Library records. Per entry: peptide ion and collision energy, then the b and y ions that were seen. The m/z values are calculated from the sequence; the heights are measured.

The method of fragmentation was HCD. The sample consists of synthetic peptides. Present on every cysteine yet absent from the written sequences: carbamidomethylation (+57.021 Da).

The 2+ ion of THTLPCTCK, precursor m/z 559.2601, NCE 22
147.113	4	y1
239.114	74	b2
340.162	19	b3
453.246	13	b4
508.736	18	y8++
665.275	46	y5
778.359	21	y6
879.406	100	y7

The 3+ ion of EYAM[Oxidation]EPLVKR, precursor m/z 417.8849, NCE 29
175.119	27	y1
258.187	2	y4++
293.113	1	b2
303.214	22	y2
306.713	37	y5++
371.235	5	y6++
402.282	25	y3
444.752	25	y7++
480.271	34	y8++
515.366	14	y4
612.419	100	y5
741.462	41	y6

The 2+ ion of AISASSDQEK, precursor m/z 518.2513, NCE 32
185.128	26	b2
272.160	4	b3
404.214	5	y3
606.273	7	y5
693.305	29	y6
764.342	18	y7
851.374	100	y8

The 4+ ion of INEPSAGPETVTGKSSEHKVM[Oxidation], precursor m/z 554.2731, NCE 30
166.053	4	y1
228.134	30	b2
265.122	5	y2
357.177	18	b3
509.753	10	y9++
515.924	25	y14+++
534.931	16	y15+++
560.277	41	y10++
587.621	8	y17+++
609.811	14	y11++
619.972	100	y18+++
660.335	27	y12++
669.320	7	b7
691.352	7	b14++
724.856	11	y13++
773.383	21	y14++
801.893	25	y15++
833.382	7	y7
837.412	21	y16++
880.928	21	y17++
929.454	15	y18++

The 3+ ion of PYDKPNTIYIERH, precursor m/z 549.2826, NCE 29
156.077	13	y1
261.123	3	b2
277.656	5	y4++
312.178	4	y2
359.188	20	y5++
376.150	5	b3
408.698	10	b7++
415.730	3	y6++
441.220	17	y3
465.240	3	b8++
504.245	4	b4
546.772	1	b9++
554.305	33	y4
571.801	12	y9++
635.849	8	y10++
693.362	4	y11++
715.341	3	b6
717.368	100	y5
745.886	2	b12++
774.894	7	y12++
816.389	28	b7
830.452	6	y6
929.473	8	b8
931.500	2	y7
1092.536	2	b9
1142.595	7	y9

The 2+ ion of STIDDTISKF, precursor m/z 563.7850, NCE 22
166.086	26	y1
189.087	63	b2
294.181	15	y2
302.171	5	b3
381.213	28	y3
417.198	12	b4
469.745	40	y8++
481.245	14	b9++
494.297	9	y4
520.269	10	y9++
532.225	8	b5
595.345	11	y5
633.273	8	b6
710.372	25	y6
746.357	10	b7
825.399	96	y7
833.389	10	b8
938.483	100	y8
961.484	14	b9
1039.531	3	y9

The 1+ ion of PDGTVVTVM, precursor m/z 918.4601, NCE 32
213.087	23	b2
249.127	10	y2
270.108	49	b3
371.156	100	b4
470.225	100	b5
569.293	63	b6
670.341	21	b7

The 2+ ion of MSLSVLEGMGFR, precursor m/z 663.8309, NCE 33
175.119	10	y1
219.080	25	b2
322.187	2	y2
332.164	7	b3
379.209	11	y3
405.202	2	y7++
419.196	9	b4
510.249	5	y4
518.264	3	b5
567.271	51	y5
696.313	51	y6
809.397	100	y7
908.466	36	y8
995.498	68	y9
1005.474	1	b10
1108.582	19	y10
1195.614	14	y11

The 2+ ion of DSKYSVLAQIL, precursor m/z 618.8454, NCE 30
132.102	29	y1
203.066	4	b2
245.186	72	y2
331.161	7	b3
373.245	6	y3
397.208	25	b7++
432.727	60	b8++
494.225	9	b4
496.756	10	b9++
553.298	6	b10++
581.257	8	b5
680.325	48	b6
793.409	69	b7
864.446	43	b8
992.505	100	b9
1105.589	6	b10

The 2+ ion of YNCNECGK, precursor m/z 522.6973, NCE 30
147.113	10	y1
204.134	21	y2
278.114	27	b2
364.165	31	y3
384.144	15	y6++
438.144	3	b3
441.166	11	y7++
493.208	15	y4
607.250	34	y5
767.281	100	y6
881.324	51	y7

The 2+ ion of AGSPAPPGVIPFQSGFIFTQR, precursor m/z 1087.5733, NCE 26
313.151	2	b4
384.188	4	b5
404.225	2	y3
481.241	3	b6
551.294	3	y4
664.378	1	y5
734.383	6	b9
847.467	14	b10
895.983	100	y16++
955.500	2	y8
980.028	8	y18++
1023.544	3	y19++
1327.679	27	y11
1440.763	8	y12
1539.832	1	y13
1596.853	1	y14
1693.906	5	y15
1790.959	6	y16

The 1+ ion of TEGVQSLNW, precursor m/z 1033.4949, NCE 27
205.097	6	y1
231.098	34	b2
288.119	72	b3
319.140	56	y2
387.187	96	b4
432.224	15	y3
515.246	100	b5
519.256	23	y4
602.278	71	b6
647.315	61	y5
715.362	71	b7
746.383	6	y6
803.405	11	y7
829.405	50	b8
932.447	2	y8

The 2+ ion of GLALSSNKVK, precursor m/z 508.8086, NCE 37
147.113	10	y1
171.113	100	b2
242.150	64	b3
246.181	6	y2
331.695	5	y6++
355.234	2	b4
374.276	8	y3
388.237	6	y7++
423.756	7	y8++
442.266	1	b5
488.319	7	y4
575.351	22	y5
662.383	86	y6
775.467	35	y7
846.504	41	y8
870.504	1	b9